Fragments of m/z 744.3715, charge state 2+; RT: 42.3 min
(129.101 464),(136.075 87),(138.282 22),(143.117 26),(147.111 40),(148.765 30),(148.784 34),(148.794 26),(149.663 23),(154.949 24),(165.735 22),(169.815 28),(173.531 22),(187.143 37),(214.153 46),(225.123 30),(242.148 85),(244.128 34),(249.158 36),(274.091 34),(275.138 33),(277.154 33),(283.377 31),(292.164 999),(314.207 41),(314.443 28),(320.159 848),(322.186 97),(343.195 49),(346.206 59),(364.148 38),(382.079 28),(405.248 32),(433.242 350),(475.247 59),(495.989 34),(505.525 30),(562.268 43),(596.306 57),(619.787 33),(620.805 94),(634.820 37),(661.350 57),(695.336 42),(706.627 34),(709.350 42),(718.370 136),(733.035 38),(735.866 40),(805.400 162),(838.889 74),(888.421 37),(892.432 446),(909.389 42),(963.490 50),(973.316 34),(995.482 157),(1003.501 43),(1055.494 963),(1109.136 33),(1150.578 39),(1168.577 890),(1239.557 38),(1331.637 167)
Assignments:
ion	m/z
y1 +K	147.111
y3 +AQ	346.206
y4 +E	475.247
y6 +SV	661.350
y7 +G	718.370
y8 +S	805.400
y9 +S	892.432
y10 +Y	1055.494
y11 +I	1168.577
y12 +Y	1331.637
b2 +[Carbamidomethyl]-VY	320.159
b3 +I	433.242
b4 +Y	596.306
b9-H2O	995.482
a1	129.101
a2	292.164
a3	405.248
int GSV	244.128
int YI-CO	249.158
int YI	277.154
immonium Y	136.075
What it could be:
#1 [Carbamidomethyl]-VYIYSSGSVEAQK (fairly confident, 85%)
#2 anything else (doubtful, 15%)
Molecular formula: C66H102N16O23; Calculated monoisotopic mass: 1486.7304 Da; Share of listed intensity explained: 78%; Bonds covered: 10 of 12; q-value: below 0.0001; Taxon: Homo sapiens; Neutral mass: 1486.728 Da

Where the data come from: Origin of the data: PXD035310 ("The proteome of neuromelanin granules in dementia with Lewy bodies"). Sample: Homo sapiens. Enzyme used for proteolysis: trypsin. Measured on Orbitrap Fusion Lumos (HCD).